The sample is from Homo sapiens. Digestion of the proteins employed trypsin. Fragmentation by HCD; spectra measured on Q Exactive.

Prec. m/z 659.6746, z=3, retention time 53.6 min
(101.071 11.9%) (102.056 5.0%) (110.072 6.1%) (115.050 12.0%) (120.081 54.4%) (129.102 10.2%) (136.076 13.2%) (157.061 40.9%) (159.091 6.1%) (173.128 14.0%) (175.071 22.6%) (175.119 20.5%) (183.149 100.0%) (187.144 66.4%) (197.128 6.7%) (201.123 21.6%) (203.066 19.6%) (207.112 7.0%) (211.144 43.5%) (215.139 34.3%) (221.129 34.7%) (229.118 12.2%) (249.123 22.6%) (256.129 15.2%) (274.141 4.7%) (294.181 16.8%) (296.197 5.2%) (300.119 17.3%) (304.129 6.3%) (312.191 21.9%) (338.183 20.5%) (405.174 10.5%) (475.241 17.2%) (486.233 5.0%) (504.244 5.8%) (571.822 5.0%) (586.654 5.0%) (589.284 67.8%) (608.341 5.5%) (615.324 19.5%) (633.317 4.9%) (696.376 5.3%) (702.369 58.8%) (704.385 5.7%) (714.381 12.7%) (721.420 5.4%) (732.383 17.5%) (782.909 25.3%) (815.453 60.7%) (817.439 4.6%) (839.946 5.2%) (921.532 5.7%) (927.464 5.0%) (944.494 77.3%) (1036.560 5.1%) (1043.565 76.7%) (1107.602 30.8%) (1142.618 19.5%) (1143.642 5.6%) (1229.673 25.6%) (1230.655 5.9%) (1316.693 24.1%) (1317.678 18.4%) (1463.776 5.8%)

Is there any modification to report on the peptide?
Modifications to report: none.

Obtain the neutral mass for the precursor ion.
1976.002 Da [(m/z − 1.00728) × 3].

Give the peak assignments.
175.119: y1 +R | 338.183: y2 +Y | 475.241: y3 +H | 589.284: y4 +N | 702.369: y5 +I | 815.453: y6 +L | 944.494: y7 +E | 1043.565: y8 +V | 1142.618: y9 +V | 571.822: y9(2+) | 1229.673: y10 +S | 1316.693: y11 +S | 1463.776: y12 +F | 732.383: y12(2+) | 782.909: y13(2+) +T | 203.066: b2 +SD | 300.119: b3 +P | 927.464: y7-17 | 175.071: a2 | 183.149: internal PL-28 | 187.144: internal LT-28 | 197.128: internal LT-18 | 201.123: internal VE-28 | 211.144: internal PL | 215.139: internal LT | 221.129: internal TF-28 | 229.118: internal VE | 249.123: internal TF | 256.129: internal SSV-18 | 274.141: internal SSV | 294.181: internal PLT-18 | 312.191: internal PLT | 102.056: Imm-E | 110.072: Imm-H | 120.081: Imm-F | 136.076: Imm-Y

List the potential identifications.
SDPLTFSSVVELINHYR
Match confidence: almost certain, 99%